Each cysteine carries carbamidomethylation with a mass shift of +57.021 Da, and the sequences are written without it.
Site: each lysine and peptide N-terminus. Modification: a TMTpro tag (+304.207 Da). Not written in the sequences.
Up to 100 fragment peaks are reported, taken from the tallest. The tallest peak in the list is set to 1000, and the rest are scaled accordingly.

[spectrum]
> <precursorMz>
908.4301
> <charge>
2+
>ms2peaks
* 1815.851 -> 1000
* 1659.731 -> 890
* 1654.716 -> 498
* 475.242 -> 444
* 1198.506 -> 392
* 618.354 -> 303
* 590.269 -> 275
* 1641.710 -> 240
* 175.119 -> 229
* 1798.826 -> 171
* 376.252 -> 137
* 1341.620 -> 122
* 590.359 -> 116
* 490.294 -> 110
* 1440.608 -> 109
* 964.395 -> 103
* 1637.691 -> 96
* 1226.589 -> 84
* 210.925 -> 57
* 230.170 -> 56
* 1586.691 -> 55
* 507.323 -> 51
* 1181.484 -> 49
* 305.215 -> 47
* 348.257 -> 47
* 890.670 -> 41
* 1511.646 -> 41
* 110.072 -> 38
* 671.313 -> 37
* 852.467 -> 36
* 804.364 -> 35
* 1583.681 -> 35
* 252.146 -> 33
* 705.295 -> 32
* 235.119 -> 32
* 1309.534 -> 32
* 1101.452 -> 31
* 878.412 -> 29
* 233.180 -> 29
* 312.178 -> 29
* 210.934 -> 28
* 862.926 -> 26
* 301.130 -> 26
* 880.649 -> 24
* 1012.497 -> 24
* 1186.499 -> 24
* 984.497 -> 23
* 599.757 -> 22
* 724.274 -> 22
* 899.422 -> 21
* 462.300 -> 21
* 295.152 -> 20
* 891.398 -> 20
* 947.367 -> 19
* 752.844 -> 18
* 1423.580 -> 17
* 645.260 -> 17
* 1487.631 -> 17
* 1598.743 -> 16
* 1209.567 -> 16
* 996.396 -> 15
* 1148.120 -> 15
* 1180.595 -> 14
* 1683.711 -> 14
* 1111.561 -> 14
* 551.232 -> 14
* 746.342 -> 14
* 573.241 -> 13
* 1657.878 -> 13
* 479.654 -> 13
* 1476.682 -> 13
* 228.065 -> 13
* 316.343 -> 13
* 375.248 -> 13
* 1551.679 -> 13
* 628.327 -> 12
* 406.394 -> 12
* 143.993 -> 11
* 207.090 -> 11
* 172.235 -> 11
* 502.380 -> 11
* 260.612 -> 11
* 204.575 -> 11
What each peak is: 175.119: y1 +R, 312.178: y2 +H, 475.242: y3 +Y, 590.269: y4 +D, 705.295: y5 +D, 804.364: y6 +V, 964.395: y7 +C, 1101.452: y8 +H, 551.232: y8^2+, 1198.506: y9 +P, 599.757: y9^2+, 1440.608: y11 +NQ, 376.252: b1 +A, 490.294: b2 +N, 618.354: b3 +Q, 852.467: b5 +PH, 1012.497: b6 +C, 1111.561: b7 +V, 1226.589: b8 +D, 1341.620: b9 +D, 671.313: b9^2+, 752.844: b10^2+ +Y, 295.152: y2-17, 573.241: y4-17, 947.367: y7-17, 1181.484: y9-17, 1309.534: y10-17, 1423.580: y11-17, 1209.567: b8-17, 348.257: a1, 462.300: a2, 590.359: a3, 984.497: a6, 899.422: precursor-18^2+, 1815.851: precursor, 235.119: PH internal, 301.130: YH internal, 724.274: PHCVDD internal, 110.072: immonium H, 305.215: cleaved tag
Peptide call: ANQPHCVDDYHR
Confidence in the match: 99%
Alternative assignments: n/a
Modifications: only the fixed ones; Chemical formula: C70[13C]7H115N23[15N]2O24S; Monoisotopic mass: 1814.8443 Da; Error: +0.7 ppm; Protein's organism: Python bivittatus; Precursor neutral mass: 1814.846 Da

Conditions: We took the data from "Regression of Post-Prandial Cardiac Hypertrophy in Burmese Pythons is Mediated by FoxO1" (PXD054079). Taxonomy: Python bivittatus. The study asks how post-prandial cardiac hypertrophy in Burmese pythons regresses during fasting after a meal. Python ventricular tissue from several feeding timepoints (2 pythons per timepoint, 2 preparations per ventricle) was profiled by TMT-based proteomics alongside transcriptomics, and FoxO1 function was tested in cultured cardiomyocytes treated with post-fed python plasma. Sample conditions: material: heart ventricle tissue; mixed: pooled feeding timepoints (TMT multiplex). Cleaved with trypsin. Spectra were acquired on Q Exactive HF-X. The software merged each recognised isotope cluster into one peak at charge 1.